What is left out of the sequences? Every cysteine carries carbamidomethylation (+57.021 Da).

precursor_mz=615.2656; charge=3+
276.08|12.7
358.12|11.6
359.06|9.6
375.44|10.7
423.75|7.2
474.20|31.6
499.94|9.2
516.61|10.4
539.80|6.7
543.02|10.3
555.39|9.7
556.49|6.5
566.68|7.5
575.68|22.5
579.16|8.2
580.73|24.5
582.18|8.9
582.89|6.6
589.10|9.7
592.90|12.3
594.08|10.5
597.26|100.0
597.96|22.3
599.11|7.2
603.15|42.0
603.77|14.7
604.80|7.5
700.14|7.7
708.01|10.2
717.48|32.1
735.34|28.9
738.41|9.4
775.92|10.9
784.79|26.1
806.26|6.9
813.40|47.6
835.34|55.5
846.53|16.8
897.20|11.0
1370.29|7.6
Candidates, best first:
1. VTSESDFMTEY[+79.9663]VVTR (confidence 98%)
PTMs: phosphorylation on Y11 | Theoretical neutral mass: 1842.7747 Da | Precursor error: +0.1 ppm | Backbone bonds with an ion: 8 of 14 | Precursor neutral mass: 1842.775 Da | Order not fixed by the main ion series: V1-F7
Assigned peaks:
* 276.08 = y2
* 358.12 = y3-NH3
* 375.44 = y3
* 423.75 = y6^2+
* 474.20 = y4 or y7^2+
* 499.94 = b9^2+
* 539.80 = y8^2+
* 555.39 = b10-H2O^2+
* 700.14 = y5-NH3
* 717.48 = y5
* 735.34 = b12^2+
* 775.92 = b13-H2O^2+
* 784.79 = b13^2+
* 813.40 = y13-H2O^2+
* 835.34 = b14^2+
* 846.53 = y6
* 897.20 = b8
* 1370.29 = b11

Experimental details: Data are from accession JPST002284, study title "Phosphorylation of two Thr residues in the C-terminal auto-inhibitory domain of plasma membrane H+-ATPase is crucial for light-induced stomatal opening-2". Sample: Arabidopsis thaliana. Phosphoproteome analysis of Arabidopsis guard cell protoplasts from wild type and phot1-5 phot2-1 mutant, kept under red light with or without a blue light pulse. The aim is to find which H+-ATPase sites are phosphorylated in response to blue light in a phototropin-dependent way. Conditions of this sample: material: guard cell protoplasts; extract: phosphopeptide enrichment (HAMMOC titania). Digestion protease: trypsin. Instrument used: LTQ Orbitrap. The fragment scans are low resolution (about ±0.5 m/z).